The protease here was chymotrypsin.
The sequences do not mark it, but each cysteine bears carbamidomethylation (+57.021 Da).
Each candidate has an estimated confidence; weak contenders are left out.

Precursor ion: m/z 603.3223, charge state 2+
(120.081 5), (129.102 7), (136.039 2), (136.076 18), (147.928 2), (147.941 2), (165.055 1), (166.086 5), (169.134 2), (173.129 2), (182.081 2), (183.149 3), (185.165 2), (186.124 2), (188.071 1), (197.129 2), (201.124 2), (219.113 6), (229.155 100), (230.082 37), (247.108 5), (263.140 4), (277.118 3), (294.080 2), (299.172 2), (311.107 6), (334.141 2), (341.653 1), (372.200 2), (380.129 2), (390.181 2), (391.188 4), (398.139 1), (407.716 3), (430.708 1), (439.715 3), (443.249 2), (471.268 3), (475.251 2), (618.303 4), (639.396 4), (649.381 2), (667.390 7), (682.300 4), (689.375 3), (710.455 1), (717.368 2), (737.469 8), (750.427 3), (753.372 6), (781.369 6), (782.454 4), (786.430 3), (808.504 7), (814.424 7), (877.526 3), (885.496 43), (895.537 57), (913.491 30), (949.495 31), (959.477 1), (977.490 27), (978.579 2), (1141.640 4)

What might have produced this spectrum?
YM(+15.99)SAGRVPVPI
P(correct): 99%

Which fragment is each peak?
mz,ion
136.08,Y immonium
169.13,VP-CO internal
197.13,VP internal
229.16,y2
247.11,b2-CH4SO
311.11,b2
334.14,b3-CH4SO
341.65,b6++
372.20,SAGR internal
380.13,b3-H2O
391.19,b7++
398.14,b3
430.71,b8-H2O++
439.72,b8++
618.30,b6-CH4SO
682.30,b6
717.37,b7-CH4SO
737.47,y7
753.37,a7
781.37,b7
808.50,y8
814.42,b8-CH4SO
877.53,y9-H2O
895.54,y9
913.49,b9-CH4SO
949.50,a9
959.48,b9-H2O
977.49,b9
978.58,y10-CH4SO

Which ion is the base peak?
m/z 229.155 corresponds to y2, i.e. the last 2 residues (PI), charge 1+.

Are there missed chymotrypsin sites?
Uncut after Y1; total 1.